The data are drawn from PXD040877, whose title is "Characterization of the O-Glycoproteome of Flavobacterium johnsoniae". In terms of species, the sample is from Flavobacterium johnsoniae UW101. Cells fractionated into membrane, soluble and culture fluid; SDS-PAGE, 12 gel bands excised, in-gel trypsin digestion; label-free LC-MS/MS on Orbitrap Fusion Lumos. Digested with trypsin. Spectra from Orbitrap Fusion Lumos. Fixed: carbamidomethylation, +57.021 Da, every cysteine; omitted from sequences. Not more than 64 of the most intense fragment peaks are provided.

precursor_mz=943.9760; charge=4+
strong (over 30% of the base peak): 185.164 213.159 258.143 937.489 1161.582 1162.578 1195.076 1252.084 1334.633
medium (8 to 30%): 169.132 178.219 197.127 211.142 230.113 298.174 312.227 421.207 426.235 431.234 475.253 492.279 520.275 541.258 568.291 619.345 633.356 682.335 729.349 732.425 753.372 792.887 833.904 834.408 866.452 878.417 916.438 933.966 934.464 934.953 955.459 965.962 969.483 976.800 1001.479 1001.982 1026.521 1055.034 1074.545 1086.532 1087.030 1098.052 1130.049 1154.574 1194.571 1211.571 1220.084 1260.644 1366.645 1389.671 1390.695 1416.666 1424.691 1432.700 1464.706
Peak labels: 169.132 [internal PV-28], 185.164 [a2], 197.127 [internal PV], 211.142 [internal LP], 213.159 [b2], 230.113 [internal TQ], 258.143 [internal SGI], 298.174 [internal PVT], 312.227 [b3], 421.207 [internal YSGI], 426.235 [internal PVTQ], 431.234 [y4], 541.258 [internal PVTQD], 568.291 [y5], 619.345 [b6], 682.335 [y6], 732.425 [b7], 753.372 [y7], 866.452 [y8], 933.966 [y18-64^2], 934.464 [y18-64^2 iso1], 937.489 [y9], 965.962 [y18^2], 969.483 [y19-64^2], 976.800 [y28^3], 1001.479 [y19^2], 1001.982 [y19^2 iso1], 1074.545 [y10], 1086.532 [y21^2], 1087.030 [y21^2 iso1], 1098.052 [y22-64^2], 1130.049 [y22^2], 1154.574 [y33^3], 1161.582 [y11], 1162.578 [y23-64^2], 1194.571 [y23^2], 1195.076 [y23^2 iso1], 1220.084 [y24-64^2], 1252.084 [y24^2], 1260.644 [y12], 1334.633 [y26-64^2], 1366.645 [y26^2], 1432.700 [y28-64^2], 1464.706 [y28^2]
Peptide: IVVYSGILPVTQDESGLATVM[+15.9949]GHEVSHALANHGAQR
Match confidence: 99%
PTMs: oxidation on M21; Formula: C163H262N48O53S; Monoisotopic mass: 3771.9003 Da; Precursor error: -6.7 ppm; Explained intensity: 79%; Backbone bonds with an ion: 21 of 35; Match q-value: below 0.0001